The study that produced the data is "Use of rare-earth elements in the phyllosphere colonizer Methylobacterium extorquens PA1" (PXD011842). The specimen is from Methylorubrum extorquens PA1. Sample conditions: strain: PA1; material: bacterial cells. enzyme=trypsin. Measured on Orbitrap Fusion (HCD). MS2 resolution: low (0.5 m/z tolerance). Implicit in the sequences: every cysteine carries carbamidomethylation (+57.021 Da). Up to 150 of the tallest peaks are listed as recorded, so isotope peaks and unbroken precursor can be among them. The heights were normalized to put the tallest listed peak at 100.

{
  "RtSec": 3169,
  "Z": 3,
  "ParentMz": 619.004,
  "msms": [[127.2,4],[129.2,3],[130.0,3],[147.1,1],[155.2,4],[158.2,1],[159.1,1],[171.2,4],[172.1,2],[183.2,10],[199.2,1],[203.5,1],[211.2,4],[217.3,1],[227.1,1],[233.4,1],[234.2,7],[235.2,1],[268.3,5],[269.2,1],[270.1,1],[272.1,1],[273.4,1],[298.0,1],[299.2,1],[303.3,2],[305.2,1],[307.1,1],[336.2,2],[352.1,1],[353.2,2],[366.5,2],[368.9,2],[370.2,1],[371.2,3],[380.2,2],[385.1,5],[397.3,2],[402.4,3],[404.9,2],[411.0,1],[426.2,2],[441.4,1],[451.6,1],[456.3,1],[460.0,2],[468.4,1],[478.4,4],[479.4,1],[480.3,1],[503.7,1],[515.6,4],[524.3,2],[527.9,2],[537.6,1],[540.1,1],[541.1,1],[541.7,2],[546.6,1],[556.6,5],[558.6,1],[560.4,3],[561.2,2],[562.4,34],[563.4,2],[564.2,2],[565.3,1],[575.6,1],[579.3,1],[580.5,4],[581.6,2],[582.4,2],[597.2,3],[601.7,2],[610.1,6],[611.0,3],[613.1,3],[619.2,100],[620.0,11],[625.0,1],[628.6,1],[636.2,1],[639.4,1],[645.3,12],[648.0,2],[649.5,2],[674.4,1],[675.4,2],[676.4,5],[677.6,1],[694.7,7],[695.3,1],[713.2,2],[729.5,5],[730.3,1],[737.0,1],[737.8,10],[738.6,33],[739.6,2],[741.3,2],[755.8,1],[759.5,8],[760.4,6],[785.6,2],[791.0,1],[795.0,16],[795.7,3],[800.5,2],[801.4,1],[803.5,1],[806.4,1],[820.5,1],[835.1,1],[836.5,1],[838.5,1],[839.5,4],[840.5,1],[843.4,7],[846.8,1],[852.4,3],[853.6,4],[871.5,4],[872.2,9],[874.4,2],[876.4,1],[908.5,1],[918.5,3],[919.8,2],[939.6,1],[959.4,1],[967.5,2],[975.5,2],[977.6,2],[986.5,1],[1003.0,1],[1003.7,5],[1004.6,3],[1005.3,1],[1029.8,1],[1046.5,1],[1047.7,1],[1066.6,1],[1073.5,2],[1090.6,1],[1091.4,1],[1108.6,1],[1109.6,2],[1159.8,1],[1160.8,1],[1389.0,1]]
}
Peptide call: LGPLSVEIQDKDSAVGAR
Assignment confidence: 0.99
Other candidates: none
Modified residues: none
Chemical formula: C79H135N23O28
Protein's organism: Methylorubrum extorquens
Measured neutral mass: 1853.990 Da
Residues whose order the peaks leave open: S13-V15, G16-R18
Assigned peaks:
m/z 562.4: y16+++
m/z 645.3: y12++
m/z 737.8: y14++
m/z 843.4: y16++
m/z 694.7: y13++
m/z 385.1: y4-NH3
m/z 268.3: b3
m/z 580.5: y11++
m/z 871.5: y17++
m/z 171.2: b2
m/z 560.4: y6
m/z 613.1: parent-H2O+++
m/z 918.5: y9
m/z 675.4: y7
m/z 303.3: y3
m/z 1046.5: y10
m/z 803.5: y8
m/z 468.4: b5